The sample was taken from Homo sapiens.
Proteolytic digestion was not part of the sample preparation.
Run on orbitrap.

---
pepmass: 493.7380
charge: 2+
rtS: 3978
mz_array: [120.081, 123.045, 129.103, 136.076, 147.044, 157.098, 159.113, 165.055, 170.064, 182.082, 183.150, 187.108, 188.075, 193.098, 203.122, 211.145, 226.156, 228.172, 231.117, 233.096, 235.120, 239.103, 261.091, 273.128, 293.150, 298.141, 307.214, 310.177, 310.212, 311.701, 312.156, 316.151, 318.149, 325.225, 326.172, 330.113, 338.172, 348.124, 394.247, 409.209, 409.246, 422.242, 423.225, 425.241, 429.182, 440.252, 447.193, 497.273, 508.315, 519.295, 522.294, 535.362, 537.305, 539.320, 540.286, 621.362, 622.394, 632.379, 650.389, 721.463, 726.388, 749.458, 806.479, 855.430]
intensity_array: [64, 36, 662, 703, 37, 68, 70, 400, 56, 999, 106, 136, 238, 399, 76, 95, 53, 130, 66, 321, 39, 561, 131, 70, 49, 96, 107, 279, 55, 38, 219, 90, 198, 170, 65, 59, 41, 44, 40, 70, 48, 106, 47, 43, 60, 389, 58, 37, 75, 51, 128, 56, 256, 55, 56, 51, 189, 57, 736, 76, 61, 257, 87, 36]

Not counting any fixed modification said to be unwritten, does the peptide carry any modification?
None.

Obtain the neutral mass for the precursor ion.
Evaluating 2 × (m/z − 1.00728) gives 985.461 Da.

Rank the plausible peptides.
MESVMVKY
Reliability: firm

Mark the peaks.
m/z 182.082: y1
m/z 136.076: Imm-Y
m/z 233.096: a2
m/z 310.177: y2
m/z 318.149: int(SVM)
m/z 261.091: b2
m/z 298.141: int(ESV-H2O)
m/z 316.151: int(ESV)
m/z 726.388: y6
m/z 429.182: b4-H2O
m/z 330.113: b3-H2O
m/z 447.193: b4
m/z 540.286: y4
m/z 293.150: y2-NH3
m/z 409.246: y3
m/z 348.124: b3
m/z 855.430: y7
Probable second peptide in the scan: KPVDPIVGY (2+, m/z 494.28): b2 226.156, y2 239.103, b3 325.225, y3 338.172, b4 440.252, b5 537.305, b6 650.389, b7 749.458, b8 806.479